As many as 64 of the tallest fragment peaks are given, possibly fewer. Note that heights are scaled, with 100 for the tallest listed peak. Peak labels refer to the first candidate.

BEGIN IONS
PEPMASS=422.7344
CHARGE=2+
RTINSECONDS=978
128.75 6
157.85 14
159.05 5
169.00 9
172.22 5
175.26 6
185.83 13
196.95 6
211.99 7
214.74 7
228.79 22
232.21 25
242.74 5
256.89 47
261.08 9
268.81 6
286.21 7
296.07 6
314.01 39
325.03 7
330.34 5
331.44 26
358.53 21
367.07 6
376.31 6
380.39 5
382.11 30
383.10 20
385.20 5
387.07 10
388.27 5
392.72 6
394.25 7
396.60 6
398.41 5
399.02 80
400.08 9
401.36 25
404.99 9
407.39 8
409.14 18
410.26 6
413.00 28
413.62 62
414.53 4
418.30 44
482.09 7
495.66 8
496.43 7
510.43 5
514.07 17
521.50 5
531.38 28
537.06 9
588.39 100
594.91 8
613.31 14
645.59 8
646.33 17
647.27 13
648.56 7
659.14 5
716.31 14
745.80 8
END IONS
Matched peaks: y1 (175.26) | b3 (185.83) | y2 (232.21) | b4 (256.89) | b5-H2O (296.07) | b5 (314.01) | b6-H2O (409.14) | b6-H2O isotope (410.26) | precursor-H2O++ (413.62) | y4 (418.30) | b7 (514.07) | y5 (531.38) | y6 (588.39) | b8 (613.31) | y8 (716.31)
Possible identities:
* AGGAGISVGR	99%
Molecular formula: C34H61N13O12
Monoisotopic mass: 843.4563 Da
Precursor error: -2.4 ppm
Share of listed intensity explained: 45%
Taxon: Desulfovibrio falkowii
Observed mass: 843.454 Da

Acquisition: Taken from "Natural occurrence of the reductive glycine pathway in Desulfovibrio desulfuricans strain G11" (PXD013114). Species sampled: Desulfovibrio falkowii. Recorded for this sample: strain: G11 (DSM 7057); material: cells; medium: heterotrophic (acetate/H2/CO2/sulphate); time: late exponential phase. The sample was digested using trypsin. Peptides were fragmented with CID and the spectra were recorded on LTQ Orbitrap. MS2 resolution: low (0.5 m/z tolerance).